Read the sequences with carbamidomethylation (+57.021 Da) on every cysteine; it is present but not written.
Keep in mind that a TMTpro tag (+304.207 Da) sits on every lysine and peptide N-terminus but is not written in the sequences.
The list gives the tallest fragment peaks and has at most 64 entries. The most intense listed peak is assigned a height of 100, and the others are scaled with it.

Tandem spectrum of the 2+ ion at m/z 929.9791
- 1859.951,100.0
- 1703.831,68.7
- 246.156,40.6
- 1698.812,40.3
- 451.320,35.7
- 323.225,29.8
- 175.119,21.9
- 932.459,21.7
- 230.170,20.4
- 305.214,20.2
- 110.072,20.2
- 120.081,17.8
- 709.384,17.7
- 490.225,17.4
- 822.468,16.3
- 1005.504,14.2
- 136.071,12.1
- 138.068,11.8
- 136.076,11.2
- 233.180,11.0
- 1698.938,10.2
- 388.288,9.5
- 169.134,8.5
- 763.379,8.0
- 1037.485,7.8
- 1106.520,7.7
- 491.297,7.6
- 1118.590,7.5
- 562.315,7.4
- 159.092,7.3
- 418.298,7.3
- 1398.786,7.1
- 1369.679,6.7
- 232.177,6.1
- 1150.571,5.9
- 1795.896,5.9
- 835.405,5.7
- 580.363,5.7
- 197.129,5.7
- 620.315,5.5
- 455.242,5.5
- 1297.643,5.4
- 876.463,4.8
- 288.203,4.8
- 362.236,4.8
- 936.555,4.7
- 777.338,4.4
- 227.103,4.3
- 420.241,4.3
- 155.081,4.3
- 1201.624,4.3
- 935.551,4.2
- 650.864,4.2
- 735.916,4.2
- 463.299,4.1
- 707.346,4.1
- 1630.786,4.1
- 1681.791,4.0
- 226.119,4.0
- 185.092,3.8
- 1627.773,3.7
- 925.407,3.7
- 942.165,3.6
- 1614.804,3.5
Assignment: GEAFIIFATDEDAR
Estimated probability: 99%
Mods: only the fixed ones | Theoretical neutral mass: 1857.9433 Da | Protein: RNA-binding protein 12B (RBM12B, A0A9F5J626) | Taxon: Python bivittatus | Neutral mass: 1857.944 Da
Fragment matches:
| m/z | ion |
|---|---|
| 120.081 | imm(F) |
| 175.119 | y1 |
| 246.156 | y2 |
| 305.214 | intact tag |
| 362.236 | b1 |
| 490.225 | y4 |
| 562.315 | b3 |
| 709.384 | b4 |
| 777.338 | y7 |
| 822.468 | b5 |
| 935.551 | b6 |
| 936.555 | b6 iso1 |
| 1037.485 | y9 |
| 1150.571 | y10 |
| 1297.643 | y11 |

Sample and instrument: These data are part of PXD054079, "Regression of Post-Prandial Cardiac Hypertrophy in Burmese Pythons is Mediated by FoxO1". The sample derives from Python bivittatus. The study asks how post-prandial cardiac hypertrophy in Burmese pythons regresses during fasting after a meal. Python ventricular tissue from several feeding timepoints (2 pythons per timepoint, 2 preparations per ventricle) was profiled by TMT-based proteomics alongside transcriptomics, and FoxO1 function was tested in cultured cardiomyocytes treated with post-fed python plasma. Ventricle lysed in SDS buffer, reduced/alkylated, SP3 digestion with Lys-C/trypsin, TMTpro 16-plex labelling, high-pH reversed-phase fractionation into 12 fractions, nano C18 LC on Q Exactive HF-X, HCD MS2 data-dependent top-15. The sample: material: heart ventricle tissue; mixed: pooled feeding timepoints (TMT multiplex). Digest: trypsin. Mass spectrometer used: Q Exactive HF-X. Processing: isotope clusters collapsed and converted to charge 1; other peaks left as measured.